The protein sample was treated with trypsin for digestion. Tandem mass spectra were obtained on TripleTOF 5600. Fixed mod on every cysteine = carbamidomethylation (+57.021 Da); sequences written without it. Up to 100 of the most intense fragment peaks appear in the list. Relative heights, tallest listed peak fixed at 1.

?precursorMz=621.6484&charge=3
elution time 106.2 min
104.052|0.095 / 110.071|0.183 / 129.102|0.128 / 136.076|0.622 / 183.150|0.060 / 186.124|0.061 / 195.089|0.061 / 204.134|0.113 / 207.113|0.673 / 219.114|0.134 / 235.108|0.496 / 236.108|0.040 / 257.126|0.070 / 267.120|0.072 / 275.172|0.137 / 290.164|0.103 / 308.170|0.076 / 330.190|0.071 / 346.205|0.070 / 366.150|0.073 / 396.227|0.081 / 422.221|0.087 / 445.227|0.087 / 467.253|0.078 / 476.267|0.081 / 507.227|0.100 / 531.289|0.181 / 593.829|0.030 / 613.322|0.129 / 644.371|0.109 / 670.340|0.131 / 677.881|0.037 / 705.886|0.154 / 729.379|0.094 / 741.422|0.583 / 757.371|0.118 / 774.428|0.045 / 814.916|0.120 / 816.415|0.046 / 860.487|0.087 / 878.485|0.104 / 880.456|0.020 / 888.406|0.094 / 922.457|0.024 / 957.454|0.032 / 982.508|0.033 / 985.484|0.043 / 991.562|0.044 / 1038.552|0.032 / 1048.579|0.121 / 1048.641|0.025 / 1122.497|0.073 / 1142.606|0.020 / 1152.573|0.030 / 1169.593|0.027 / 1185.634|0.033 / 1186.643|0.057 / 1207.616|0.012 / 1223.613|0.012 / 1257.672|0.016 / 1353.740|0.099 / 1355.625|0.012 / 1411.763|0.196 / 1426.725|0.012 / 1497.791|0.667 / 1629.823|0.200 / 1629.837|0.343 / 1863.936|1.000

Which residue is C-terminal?
It is lysine (K).

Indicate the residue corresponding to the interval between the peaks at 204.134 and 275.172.
It works out to 71.038, which fits alanine (A) (residue mass 71.037).

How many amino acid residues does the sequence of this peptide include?
Residue count: 19.

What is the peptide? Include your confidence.
  AYMSGPAHGIHPLANAAGK | very high

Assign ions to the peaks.
ion	m/z
y2	204.134
y3	275.172
y4	346.205
y6	531.289
y7	644.371
y8	741.422
y9	878.485
y10	991.562
y11	1048.579
y12	1185.634
y14	1353.740
y15++	705.886
y16	1497.791
y17++	814.916
b2	235.108
b3	366.150
b11	1122.497
y1-H2O	129.102
y2-H2O	186.124
a2	207.113
int HGI	308.170
int HGIH	445.227
int PAHGIH	613.322
immonium M	104.052
immonium H	110.071
immonium Y	136.076